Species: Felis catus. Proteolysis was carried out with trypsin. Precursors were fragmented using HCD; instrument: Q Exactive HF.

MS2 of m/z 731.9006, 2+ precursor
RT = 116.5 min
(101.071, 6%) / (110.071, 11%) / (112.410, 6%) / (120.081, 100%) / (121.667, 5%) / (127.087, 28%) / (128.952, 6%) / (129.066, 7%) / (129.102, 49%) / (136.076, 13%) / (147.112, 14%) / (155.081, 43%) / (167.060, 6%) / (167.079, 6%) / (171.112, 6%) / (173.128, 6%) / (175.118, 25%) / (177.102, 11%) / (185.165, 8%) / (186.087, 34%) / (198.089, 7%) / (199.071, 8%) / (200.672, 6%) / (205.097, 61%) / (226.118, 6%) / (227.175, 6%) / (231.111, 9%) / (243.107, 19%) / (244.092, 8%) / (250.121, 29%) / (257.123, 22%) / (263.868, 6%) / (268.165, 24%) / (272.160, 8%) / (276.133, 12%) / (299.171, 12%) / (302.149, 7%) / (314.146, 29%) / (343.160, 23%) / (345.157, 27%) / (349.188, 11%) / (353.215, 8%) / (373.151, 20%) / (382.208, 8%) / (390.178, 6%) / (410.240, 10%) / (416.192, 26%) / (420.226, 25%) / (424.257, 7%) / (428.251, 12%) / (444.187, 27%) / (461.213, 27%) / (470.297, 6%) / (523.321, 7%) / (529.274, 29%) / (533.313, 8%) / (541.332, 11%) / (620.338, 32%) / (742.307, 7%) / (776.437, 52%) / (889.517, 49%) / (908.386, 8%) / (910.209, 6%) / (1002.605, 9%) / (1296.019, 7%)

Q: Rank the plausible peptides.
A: FGANAILGVSLAVCK
Est. probability: 0.99

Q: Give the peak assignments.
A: {"int GA-CO": 101.07, "F immonium": 120.08, "int GA": 129.07, "y1-H2O+": 129.10, "y1+": 147.11, "int LG": 171.11, "a2+": 177.10, "int AN": 186.09, "b2+": 205.10, "int IL": 227.18, "int GAN": 243.11, "y2+": 250.12, "int ANA": 257.12, "int SLA": 272.16, "b3+": 276.13, "int NAI": 299.17, "int GANA": 314.15, "y3+": 349.19, "b4-NH3+": 373.15, "b4+": 390.18, "y4+": 420.23, "b5-NH3+": 444.19, "b5+": 461.21, "y5+": 533.31, "y6+": 620.34, "y8+": 776.44, "y9+": 889.52, "y10+": 1002.61}

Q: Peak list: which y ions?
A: y1, y2, y3, y4, y5, y6, y8, y9 and y10.

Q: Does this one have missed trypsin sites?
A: None present.

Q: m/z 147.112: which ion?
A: m/z 147.112 is labelled y1+, which refers to the last residue (K), charge 1+.

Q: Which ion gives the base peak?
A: The signal at m/z 120.081 corresponds to F immonium, namely the immonium ion of phenylalanine.